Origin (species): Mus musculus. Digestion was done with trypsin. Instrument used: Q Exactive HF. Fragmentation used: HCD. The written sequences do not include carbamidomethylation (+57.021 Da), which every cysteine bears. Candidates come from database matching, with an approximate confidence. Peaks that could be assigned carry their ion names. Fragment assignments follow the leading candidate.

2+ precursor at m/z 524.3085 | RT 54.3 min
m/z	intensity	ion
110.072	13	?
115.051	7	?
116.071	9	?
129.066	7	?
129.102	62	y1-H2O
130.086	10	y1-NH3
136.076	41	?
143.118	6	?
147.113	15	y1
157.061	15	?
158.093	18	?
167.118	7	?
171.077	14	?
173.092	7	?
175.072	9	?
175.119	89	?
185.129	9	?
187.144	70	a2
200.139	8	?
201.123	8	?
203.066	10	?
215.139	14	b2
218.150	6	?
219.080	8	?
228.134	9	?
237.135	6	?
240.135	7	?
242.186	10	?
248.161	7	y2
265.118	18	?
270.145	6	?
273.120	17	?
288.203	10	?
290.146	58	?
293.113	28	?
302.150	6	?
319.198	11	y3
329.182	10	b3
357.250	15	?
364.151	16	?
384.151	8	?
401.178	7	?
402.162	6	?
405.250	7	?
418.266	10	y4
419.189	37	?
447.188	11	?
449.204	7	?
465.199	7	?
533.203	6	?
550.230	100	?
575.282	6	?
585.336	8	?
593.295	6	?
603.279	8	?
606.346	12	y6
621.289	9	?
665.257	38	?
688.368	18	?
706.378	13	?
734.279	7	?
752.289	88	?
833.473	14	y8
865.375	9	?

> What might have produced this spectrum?
TLNLTSVATK
How sure: near certain, 99%
Another precursor seems to contribute: LKYEATISDMEDR/3 at m/z 524.25, with y1 175.12, b2 242.19, y2 290.15, b3 405.25, y3 419.19, y4 550.23, y5 665.26, b6 706.38, y6 752.29, y7 865.38